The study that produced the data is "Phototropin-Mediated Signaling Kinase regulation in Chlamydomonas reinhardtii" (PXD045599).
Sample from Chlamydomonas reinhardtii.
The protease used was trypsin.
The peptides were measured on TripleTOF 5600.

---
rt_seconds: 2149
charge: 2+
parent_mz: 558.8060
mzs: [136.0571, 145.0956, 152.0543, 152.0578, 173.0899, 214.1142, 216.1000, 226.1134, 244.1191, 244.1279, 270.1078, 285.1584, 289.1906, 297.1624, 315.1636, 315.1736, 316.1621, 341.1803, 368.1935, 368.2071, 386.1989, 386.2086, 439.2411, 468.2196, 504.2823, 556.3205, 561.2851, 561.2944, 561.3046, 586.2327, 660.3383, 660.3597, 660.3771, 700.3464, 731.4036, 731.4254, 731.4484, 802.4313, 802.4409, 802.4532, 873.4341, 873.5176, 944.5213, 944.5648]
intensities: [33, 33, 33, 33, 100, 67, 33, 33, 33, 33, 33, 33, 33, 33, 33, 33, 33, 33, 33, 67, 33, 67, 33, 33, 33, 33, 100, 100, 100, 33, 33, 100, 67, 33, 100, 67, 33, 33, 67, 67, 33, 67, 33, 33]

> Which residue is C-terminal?
Lysine, symbol K.

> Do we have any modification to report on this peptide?
The answer is no.

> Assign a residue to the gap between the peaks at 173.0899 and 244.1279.
Delta = 71.0380; match: alanine (A) (residue mass 71.0371).

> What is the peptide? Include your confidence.
TAAAAAVGSGAAAK - almost certain

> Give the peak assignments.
{"y3": 289.19, "y6": 504.28, "y7": 561.29, "y8": 660.36, "y9": 731.40, "y10": 802.44, "y12": 944.52, "b2": 173.09, "b3": 244.13, "b4": 315.16, "b5": 386.20, "b9": 700.35, "b3-H2O": 226.11, "b5-H2O": 368.19, "a2": 145.10}

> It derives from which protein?
Protein kinase domain-containing protein (CHLRE_01g017750v5, A0A2K3E5X3), residues 283 to 296 (shared; other genes: 8).

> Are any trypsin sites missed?
Missed cleavages: none.

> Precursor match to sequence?
Error in ppm: +3.5 (calculated m/z 558.8040).